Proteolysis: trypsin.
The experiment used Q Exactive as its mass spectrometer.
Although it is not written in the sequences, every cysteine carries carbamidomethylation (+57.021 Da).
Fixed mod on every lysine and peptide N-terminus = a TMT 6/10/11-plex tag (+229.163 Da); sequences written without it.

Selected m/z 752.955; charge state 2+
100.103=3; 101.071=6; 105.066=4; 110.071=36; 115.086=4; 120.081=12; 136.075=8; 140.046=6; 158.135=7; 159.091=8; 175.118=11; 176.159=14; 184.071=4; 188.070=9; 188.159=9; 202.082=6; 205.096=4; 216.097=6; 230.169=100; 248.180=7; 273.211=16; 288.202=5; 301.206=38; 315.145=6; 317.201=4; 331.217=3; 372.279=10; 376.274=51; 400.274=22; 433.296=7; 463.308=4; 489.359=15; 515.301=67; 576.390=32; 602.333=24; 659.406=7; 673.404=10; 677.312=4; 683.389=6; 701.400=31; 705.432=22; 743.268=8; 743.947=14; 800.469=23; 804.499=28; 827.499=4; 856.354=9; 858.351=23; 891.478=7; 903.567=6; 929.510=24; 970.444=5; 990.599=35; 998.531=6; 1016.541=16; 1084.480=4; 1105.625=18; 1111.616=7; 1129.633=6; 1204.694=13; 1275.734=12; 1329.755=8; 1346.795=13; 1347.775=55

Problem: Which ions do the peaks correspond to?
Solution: 376.27 y1; 489.36 y2; 576.39 y3; 705.43 y4; 804.50 y5; 903.57 y6; 990.60 y7; 1105.63 y8; 1204.69 y9; 301.21 b1; 400.27 b2; 515.30 b3; 602.33 b4; 701.40 b5; 800.47 b6; 929.51 b7; 1016.54 b8; 1129.63 b9; 683.39 b5-H2O; 998.53 b8-H2O; 1111.62 b9-H2O; 273.21 a1; 372.28 a2; 673.40 a5; 743.95 p-H2O²⁺; 230.17 intact tag

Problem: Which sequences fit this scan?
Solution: AVDSVVESLK
How sure: 99%
Could also be: none close

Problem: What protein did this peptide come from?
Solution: Heat shock protein 60 (NEMVEDRAFT_v1g178049, A7RHS7), residues 157 to 166.

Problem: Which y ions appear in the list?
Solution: y1, y2, y3, y4, y5, y6, y7, y8 and y9.

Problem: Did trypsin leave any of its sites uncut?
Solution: No, none.